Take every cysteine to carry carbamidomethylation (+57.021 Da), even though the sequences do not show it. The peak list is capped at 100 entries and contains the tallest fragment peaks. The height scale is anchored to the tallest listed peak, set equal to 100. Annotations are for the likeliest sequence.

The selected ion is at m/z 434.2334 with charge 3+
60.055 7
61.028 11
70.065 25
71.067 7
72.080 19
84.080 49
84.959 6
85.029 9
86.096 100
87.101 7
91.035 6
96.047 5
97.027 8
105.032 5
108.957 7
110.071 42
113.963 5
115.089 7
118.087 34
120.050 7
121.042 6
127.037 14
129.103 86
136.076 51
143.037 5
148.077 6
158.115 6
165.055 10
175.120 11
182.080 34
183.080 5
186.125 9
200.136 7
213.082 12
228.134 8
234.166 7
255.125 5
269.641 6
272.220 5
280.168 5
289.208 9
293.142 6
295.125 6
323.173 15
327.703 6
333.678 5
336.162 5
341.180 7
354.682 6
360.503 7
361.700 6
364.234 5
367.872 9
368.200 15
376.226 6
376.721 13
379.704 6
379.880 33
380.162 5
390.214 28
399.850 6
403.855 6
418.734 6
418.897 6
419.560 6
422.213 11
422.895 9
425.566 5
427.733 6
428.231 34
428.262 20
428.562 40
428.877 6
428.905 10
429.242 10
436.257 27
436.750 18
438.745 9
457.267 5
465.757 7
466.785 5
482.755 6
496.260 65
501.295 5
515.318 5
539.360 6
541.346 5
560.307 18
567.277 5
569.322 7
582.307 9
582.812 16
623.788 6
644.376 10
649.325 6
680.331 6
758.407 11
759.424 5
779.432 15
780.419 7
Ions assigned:
| m/z | ion |
|---|---|
| 182.080 | y1 |
| 582.307 | y10²⁺ |
| 333.678 | b6²⁺ |
| 779.432 | b7 |
| 390.214 | b7²⁺ |
| 438.745 | b8²⁺ |
| 496.260 | b9²⁺ |
| 560.307 | b10²⁺ |
| 422.213 | y8-NH3²⁺ |
| 649.325 | b6-NH3 |
| 428.231 | p-H2O³⁺ |
| 428.562 | p-NH3³⁺ |
| 341.180 | internal-PDK |
| 436.257 | internal-PAGLP |
| 70.065 | P immonium |
| 84.080 | K-NH3 immonium |
| 86.096 | L/I immonium |
| 110.071 | H immonium |
| 136.076 | Y immonium |
Sequences that fit:
1) HFRPAGLPDKY	90%
Modifications: none; Elemental formula: C61H89N17O15; Precursor error: +4.6 ppm; Bond coverage: 6 of 10; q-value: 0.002; Precursor neutral mass: 1299.678 Da; Peptide ends: one end was not made by the enzyme

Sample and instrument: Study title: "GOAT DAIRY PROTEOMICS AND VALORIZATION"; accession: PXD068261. The origin of the sample is Capra hircus. Whey proteomes of goat colostrum, transitional milk and mature milk were compared to assess whether transitional milk could substitute for colostrum in feeding newborn kids. Five pooled samples per lactation stage were analysed by shotgun proteomics. Sample conditions: strain: Murciano-Granadina; material: mature milk whey; time: full lactation; method: reversed-phase LC-MS/MS, positive mode, Q-TOF. Digested with trypsin.